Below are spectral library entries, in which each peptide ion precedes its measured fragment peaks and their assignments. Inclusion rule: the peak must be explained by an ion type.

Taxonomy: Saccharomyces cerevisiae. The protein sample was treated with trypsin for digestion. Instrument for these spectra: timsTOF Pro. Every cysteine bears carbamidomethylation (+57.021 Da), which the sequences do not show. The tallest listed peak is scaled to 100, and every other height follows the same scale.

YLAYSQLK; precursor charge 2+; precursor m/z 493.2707
242.15;2 = int QL
249.16;16 = a2
260.20;5 = y2
277.15;23 = b2
348.19;3 = b3
371.23;3 = y3-NH3
411.74;2 = y7++
458.26;2 = y4-NH3
475.29;8 = y4
484.76;2 = precursor-NH3++
620.33;2 = y5-H2O
638.35;32 = y5
709.38;100 = y6
822.46;22 = y7
Confidence in the match: 99%

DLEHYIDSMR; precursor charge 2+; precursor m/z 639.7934
358.16;1 = b3
393.19;6 = y3
467.23;1 = a4
495.22;8 = b4
508.22;7 = y4
516.73;2 = y8-H2O++
517.23;2 = y8-H2O++ 13C
525.74;4 = y8++
582.28;3 = y9++
621.30;12 = y5
630.79;2 = precursor-H2O++
658.28;5 = b5
784.36;16 = y6
921.42;10 = y7
1050.48;2 = y8
1278.57;100 = precursor
Confidence in the match: 99%

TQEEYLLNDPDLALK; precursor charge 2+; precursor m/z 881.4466
230.11;15 = b2
359.15;18 = b3
422.16;12 = int EEY
460.21;18 = a4
488.19;47 = b4
623.27;9 = a5
633.25;28 = b5-H2O
651.26;45 = b5
656.40;100 = y6
736.34;10 = a6
764.34;68 = b6
771.42;53 = y7
872.93;7 = precursor-NH3++
877.43;30 = b7
885.46;69 = y8
998.55;59 = y9
1111.63;16 = y10
Confidence in the match: 99%

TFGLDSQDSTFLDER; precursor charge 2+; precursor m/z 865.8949
306.15;31 = b3
318.18;50 = int FGL
433.21;30 = int FGLD
534.25;22 = b5
679.35;81 = y5
741.84;39 = y13++
749.35;23 = b7
780.40;24 = y6
815.37;32 = y14++
857.40;100 = precursor-NH3++
933.40;19 = b9-H2O
982.45;28 = y8
1034.44;31 = b10-H2O
1180.53;21 = y10-NH3
1312.57;37 = y11
Confidence in the match: 99%

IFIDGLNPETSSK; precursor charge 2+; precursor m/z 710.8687
233.16;33 = a2
234.15;4 = y2
261.16;48 = b2
286.14;7 = int IDG
321.18;6 = y3
374.24;11 = b3
376.19;12 = int FID
400.18;2 = int DGLN
404.21;2 = y4-H2O
422.22;12 = y4
433.21;10 = int FIDG
489.27;20 = b4
518.29;5 = a5
528.28;3 = b5-H2O
546.29;23 = b5
551.27;3 = y5
580.79;21 = y11++
630.31;3 = y6-H2O
631.38;8 = a6
648.31;100 = y6
654.32;20 = y12++
659.37;16 = b6
744.35;3 = y7-H2O
762.36;63 = y7
773.41;12 = b7
875.44;14 = y8
932.46;39 = y9
1029.47;2 = y10-H2O
1047.49;53 = y10
1142.56;8 = y11-H2O
1160.58;34 = y11
1289.63;9 = y12-H2O
1307.64;36 = y12
1420.73;86 = precursor
Confidence in the match: 99%